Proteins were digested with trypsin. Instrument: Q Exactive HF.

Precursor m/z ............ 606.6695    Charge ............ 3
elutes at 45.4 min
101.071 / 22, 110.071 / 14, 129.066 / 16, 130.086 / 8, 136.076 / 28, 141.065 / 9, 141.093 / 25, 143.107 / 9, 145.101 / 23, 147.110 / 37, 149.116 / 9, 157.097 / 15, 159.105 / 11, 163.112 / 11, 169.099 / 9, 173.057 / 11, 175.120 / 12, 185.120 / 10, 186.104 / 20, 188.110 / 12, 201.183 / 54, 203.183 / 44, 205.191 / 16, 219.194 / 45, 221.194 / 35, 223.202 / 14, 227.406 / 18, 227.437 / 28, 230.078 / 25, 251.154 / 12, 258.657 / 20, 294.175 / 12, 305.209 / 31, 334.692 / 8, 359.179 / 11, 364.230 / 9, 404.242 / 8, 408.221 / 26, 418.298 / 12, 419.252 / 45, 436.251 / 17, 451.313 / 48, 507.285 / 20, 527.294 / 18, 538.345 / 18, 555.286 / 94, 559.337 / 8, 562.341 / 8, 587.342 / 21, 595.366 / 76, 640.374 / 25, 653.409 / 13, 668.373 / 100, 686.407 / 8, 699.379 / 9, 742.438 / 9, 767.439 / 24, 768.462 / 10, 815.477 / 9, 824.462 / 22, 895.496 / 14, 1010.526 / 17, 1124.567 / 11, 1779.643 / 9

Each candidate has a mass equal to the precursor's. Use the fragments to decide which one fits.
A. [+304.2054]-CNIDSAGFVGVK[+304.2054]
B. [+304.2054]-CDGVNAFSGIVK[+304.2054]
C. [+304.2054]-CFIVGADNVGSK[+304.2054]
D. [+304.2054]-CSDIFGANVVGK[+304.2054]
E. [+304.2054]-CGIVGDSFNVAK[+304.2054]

Pick C, [+304.2054]-CFIVGADNVGSK[+304.2054]. A count of matched b and y ions gives 2 for A, 2 for B, 11 for C, 2 for D and 2 for E.

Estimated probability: 0.99
Annotated peaks: intact tag at 305.209; b1 at 408.221; y1 at 451.313; a2 at 527.294; y2 at 538.345; b2 at 555.286; y3 at 595.366; a3 at 640.374; b3 at 668.373; b4 at 767.439; b5 at 824.462; b6 at 895.496; b7 at 1010.526; b8 at 1124.567